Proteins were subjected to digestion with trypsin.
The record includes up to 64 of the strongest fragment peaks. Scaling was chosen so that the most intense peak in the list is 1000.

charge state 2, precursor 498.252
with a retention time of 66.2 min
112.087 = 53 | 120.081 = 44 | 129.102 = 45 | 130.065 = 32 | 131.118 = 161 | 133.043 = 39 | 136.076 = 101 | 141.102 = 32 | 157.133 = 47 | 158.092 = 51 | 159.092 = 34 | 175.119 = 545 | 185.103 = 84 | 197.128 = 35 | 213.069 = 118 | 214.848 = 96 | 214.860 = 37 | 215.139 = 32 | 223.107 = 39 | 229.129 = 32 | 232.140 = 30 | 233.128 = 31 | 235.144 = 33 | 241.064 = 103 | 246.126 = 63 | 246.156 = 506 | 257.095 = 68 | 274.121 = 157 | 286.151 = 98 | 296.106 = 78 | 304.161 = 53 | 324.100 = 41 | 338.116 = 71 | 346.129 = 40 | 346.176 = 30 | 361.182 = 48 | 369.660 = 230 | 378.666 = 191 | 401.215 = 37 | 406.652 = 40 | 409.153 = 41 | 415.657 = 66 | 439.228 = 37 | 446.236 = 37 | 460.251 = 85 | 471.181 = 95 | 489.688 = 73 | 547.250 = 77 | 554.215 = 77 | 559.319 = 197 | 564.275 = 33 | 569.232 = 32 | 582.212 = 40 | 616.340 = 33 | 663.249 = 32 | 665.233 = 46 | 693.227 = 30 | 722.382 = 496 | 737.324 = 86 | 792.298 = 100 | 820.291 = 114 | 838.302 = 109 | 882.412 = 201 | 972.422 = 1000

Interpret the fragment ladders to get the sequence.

From precursor m/z 498.252 and charge 2+, the neutral mass comes to 994.489 Da.

y ions read from the C-terminal end; the starting point is water plus a proton (19.018):
y1 175.119: +156.101 = R
y2 246.156: +71.037 = A
y3 361.182: +115.026 = D
y4 460.251: +99.069 = V
y5 559.319: +99.068 = V
y6 722.382: +163.063 = Y
y7 882.412: +160.030 = C(+57.02)
MH+ minus the last y ion: 113.08 = L/I

This spectrum was matched to IC[Carbamidomethyl]YVVDAR, which has a computed mass of 994.491 Da. These steps cannot tell L from I.

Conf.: very strong, 99%
Annotation:
112.087 → imm. R-NH3
133.043 → imm. C(cam)
136.076 → imm. Y
158.092 → y1-NH3
175.119 → y1
229.129 → y2-NH3
246.126 → a2
246.156 → y2
274.121 → b2
361.182 → y3
460.251 → y4
559.319 → y5
722.382 → y6
882.412 → y7